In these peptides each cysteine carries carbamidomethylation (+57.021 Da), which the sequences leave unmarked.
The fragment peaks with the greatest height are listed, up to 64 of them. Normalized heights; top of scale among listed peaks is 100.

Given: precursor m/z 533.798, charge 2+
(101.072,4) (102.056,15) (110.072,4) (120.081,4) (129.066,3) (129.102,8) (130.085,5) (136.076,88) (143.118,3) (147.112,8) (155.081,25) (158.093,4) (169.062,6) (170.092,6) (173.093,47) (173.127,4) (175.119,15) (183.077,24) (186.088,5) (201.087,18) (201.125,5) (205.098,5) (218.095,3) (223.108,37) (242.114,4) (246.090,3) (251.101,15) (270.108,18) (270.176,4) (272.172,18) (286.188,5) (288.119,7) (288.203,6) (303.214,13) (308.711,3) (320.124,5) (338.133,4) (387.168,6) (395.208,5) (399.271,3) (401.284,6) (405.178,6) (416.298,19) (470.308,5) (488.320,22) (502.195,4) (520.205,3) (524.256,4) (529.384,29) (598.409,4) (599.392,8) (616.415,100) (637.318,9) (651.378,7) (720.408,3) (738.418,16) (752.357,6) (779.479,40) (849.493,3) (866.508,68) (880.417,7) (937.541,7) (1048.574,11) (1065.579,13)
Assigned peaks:
y1: 147.112
y2: 303.214
y3: 416.298
y4: 529.384
y5: 616.415
y5 2+: 308.711
y6: 779.479
y7: 866.508
y8: 937.541
b2: 201.087
b3: 288.119
y1-H2O: 129.102
y1-NH3: 130.085
y2-NH3: 286.188
y3-NH3: 399.271
y5-H2O: 598.409
y5-NH3: 599.392
y7-NH3: 849.493
b2-H2O: 183.077
b3-H2O: 270.108
b5-H2O: 520.205
a1: 102.056
a2: 173.093
SL-CO internal: 173.127
SL internal: 201.125
SY-CO internal: 223.108
SY internal: 251.101
SYS-H2O internal: 320.124
SYS internal: 338.133
SLIR internal: 470.308
imm. Y: 136.076
Peptide matches:
  EASYSLIRK [0.99]
PTMs: none | Formula: C47H79N13O15 | Explained intensity: 72% | Cleavages seen: 8 of 8 | Protein match: Heterochromatin protein 1-binding protein 3 (Hp1bp3, Q6P747) | Taxon: Rattus norvegicus | Precursor neutral mass: 1065.581 Da | Order not fixed by the main ion series: none

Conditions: Source organism: Rattus norvegicus. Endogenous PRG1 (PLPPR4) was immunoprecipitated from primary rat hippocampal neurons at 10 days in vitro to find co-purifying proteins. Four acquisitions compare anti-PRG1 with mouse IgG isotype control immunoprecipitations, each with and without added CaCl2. Sample conditions: material: primary hippocampal neurons, immunoprecipitate; time: 10 days in vitro. The sample was digested using trypsin. Acquisition instrument: Q Exactive HF-X. Fragment peaks have been charge-reduced to 1+ wherever their charge could be determined.